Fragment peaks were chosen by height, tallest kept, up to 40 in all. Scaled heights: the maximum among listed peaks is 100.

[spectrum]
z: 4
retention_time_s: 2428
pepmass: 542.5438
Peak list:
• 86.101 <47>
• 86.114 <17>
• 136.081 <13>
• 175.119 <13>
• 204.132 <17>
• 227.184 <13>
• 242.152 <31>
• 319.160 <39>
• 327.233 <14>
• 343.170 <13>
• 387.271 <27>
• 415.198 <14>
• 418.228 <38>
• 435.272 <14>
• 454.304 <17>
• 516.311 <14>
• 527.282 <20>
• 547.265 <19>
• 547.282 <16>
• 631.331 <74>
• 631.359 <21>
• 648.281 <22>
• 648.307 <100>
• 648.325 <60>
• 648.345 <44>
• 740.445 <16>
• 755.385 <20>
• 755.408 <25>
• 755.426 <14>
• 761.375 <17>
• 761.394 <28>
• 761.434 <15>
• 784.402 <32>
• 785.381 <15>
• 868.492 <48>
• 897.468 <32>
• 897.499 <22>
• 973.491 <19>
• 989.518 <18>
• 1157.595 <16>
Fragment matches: 175.119 is y1, 387.271 is y3, 516.311 is y4, 631.331 is y5, 973.491 is y8, 1157.595 is y10, 435.272 is b4, 784.402 is b7, 897.468 is b8
Candidate peptides:
1. AHILEGYLIALDNIDEIVR (99%)
Modifications: none; Calculated monoisotopic mass: 2166.1685 Da; Error: -10.3 ppm; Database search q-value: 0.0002; Protein match: DNA gyrase subunit A (gyrA, P48370); Position in protein: 379-397; Protein's organism: Helicobacter pylori; Observed mass: 2166.146 Da

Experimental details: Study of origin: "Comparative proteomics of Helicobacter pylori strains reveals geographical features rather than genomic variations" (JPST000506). Conditions of this sample: organism: Helicobacter pylori. Enzyme: trypsin.